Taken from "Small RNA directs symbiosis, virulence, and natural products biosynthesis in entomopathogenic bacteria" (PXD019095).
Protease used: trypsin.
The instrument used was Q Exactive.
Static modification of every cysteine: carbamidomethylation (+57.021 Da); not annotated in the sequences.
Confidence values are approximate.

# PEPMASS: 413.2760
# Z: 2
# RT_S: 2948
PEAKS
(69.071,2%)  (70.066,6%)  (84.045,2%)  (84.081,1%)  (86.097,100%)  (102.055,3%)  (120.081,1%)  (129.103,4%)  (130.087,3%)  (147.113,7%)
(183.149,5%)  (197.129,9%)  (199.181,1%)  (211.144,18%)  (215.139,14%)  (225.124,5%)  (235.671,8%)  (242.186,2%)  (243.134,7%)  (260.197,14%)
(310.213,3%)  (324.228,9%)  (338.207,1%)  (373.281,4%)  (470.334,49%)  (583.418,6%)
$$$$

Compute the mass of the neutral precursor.
824.537 Da. Working: subtract the proton mass 1.00728 from the m/z, then multiply by 2.

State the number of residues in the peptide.
7 residues in total.

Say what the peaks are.
- 86.097: immonium L/I
- 470.334: y4
- 211.144: int. IP
- 260.197: y2
- 215.139: a2
- 324.228: int. LIP
- 235.671: y4²⁺
- 147.113: y1
- 243.134: b2
- 583.418: y5
- 70.066: immonium P
- 183.149: int. IP-CO
- 225.124: b2-H2O
- 373.281: y3
- 129.103: y1-H2O
- 102.055: a1
- 130.087: y1-NH3
- 242.186: y2-H2O
- 84.045: immonium E-H2O
- 84.081: immonium K-NH3
- 338.207: b3-H2O

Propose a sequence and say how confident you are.
ELIPLIK
Posterior probability: 99%

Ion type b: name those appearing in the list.
b2.

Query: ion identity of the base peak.
The peak at m/z 86.097 is the ion immonium L/I, which here means the immonium ion of leucine or isoleucine.

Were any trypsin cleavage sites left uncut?
Zero missed sites.